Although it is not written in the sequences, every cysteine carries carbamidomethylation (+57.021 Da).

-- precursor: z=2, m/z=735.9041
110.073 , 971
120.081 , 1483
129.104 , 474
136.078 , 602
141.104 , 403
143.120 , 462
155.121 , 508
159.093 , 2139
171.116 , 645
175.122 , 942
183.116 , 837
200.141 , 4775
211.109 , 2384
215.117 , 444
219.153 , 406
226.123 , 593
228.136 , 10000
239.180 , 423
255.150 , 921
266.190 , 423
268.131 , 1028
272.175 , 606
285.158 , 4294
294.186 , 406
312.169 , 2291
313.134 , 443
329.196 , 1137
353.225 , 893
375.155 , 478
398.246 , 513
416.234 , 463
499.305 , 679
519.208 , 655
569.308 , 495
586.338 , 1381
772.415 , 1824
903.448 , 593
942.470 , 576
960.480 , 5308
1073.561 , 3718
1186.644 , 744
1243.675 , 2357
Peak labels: 175.12 y1; 272.18 y2; 329.20 y3; 499.31 y5; 586.34 y6; 772.42 y7; 903.45 y8; 960.48 y9; 1073.56 y10; 1186.64 y11; 1243.68 y12; 228.14 b2; 285.16 b3; 398.25 b4; 255.15 y2-NH3; 312.17 y3-NH3; 569.31 y6-NH3; 942.47 y9-H2O; 211.11 b2-NH3; 268.13 b3-NH3; 200.14 a2; 143.12 int(LG-CO); 171.12 int(LG); 375.16 int(GMW); 159.09 W immonium
Peptide call: NLGLLGMWSGIGPR
P(correct): 99%
Runners-up: none
Precursor mass error: +8.4 ppm
Explained intensity: 83%
Bonds covered: 11 of 13
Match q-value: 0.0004

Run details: Organisms in this study: Rattus norvegicus and Clonorchis sinensis. Proteome characterisation of adult Clonorchis sinensis liver flukes, a carcinogenic parasite, to find excretory-secretory products, tegument proteins and outer surface proteins. Three fractions were each analysed once: 6-h culture supernatant, sequentially extracted tegument, and surface-biotinylated proteins purified by streptavidin. Experimental condition: time: adult stage. The enzyme used for digestion was trypsin. Mass spectrometer used: LTQ Orbitrap Elite.